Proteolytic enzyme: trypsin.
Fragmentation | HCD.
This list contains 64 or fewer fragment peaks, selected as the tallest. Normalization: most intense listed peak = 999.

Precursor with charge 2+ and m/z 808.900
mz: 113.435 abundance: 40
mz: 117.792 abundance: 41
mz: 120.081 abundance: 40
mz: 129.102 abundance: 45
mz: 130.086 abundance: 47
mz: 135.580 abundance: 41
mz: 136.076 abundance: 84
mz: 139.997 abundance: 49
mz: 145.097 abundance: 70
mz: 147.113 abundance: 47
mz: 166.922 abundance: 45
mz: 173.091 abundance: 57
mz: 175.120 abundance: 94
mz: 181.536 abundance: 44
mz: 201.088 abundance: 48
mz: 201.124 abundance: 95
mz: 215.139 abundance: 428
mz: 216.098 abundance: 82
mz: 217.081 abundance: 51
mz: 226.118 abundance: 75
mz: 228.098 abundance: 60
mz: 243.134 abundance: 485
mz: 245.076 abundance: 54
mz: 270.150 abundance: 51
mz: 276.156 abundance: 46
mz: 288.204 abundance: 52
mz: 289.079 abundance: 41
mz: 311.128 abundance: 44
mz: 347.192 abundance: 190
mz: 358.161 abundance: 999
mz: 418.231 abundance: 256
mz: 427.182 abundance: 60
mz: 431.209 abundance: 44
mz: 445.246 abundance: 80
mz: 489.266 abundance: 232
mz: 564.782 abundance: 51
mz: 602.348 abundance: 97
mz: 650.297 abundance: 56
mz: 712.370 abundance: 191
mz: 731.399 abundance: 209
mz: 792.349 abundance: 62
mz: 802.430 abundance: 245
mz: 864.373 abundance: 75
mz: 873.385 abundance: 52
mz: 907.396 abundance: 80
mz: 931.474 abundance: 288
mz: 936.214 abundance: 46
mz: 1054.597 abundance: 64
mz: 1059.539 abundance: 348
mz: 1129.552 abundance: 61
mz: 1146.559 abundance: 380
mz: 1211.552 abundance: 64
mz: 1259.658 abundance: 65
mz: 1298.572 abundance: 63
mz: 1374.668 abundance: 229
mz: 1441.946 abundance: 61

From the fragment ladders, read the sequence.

The precursor is at m/z 808.900, its charge is 2+, and its neutral mass is 1615.785 Da.

From the C-terminus, the y series, with water plus one proton (19.018) as its origin:
y1 147.113: +128.095 = K
y2 276.156: +129.043 = E
y3 347.192: +71.036 = A
y4 418.231: +71.039 = A
y5 489.266: +71.035 = A
y6 602.348: +113.082 = L/I
y7 731.399: +129.051 = a mass that would fit E
y8 802.430: +71.031 = A
y9 931.474: +129.044 = E
y10 1059.539: +128.065 = Q
y11 1146.559: +87.020 = S
y12 1259.658: +113.099 = L/I
y13 1374.668: +115.010 = D
Intact peptide (MH+) less the final y ion: 242.12 = maybe E + L/I, or K + N; order not shown

In the b series, reading runs from the N-terminus and begins at a proton (1.007):
b2 243.134: +242.127 = maybe E + L/I, or K + N; order not shown
b3 358.161: +115.027 = D

Combined: [242.127]DLSQEA[129.051]LAAAEK. These steps give only the mass of each gap. L = Leu or Ile.

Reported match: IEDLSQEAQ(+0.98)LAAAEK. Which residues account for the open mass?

242.127 = IE (calculated 242.127)
129.051 = Q(+0.98) (calculated 129.043)
The whole peptide comes to 1615.794 Da, against 1615.785 measured.

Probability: 0.99
Peak assignments:
y1-H2O	129.102
y1-NH3	130.086
y1	147.113
int(EA-CO)	173.091
int(EA)	201.088
int(LS)	201.124
a2	215.139
int(SQ)	216.098
int(ED-CO)	217.081
b2	243.134
int(ED)	245.076
y2	276.156
y3	347.192
b3	358.161
y4	418.231
y5	489.266
y11-H2O++	564.782
y6	602.348
y7	731.399
y8	802.430
y9	931.474
y10	1059.539
y11-NH3	1129.552
y11	1146.559
y12	1259.658
y13	1374.668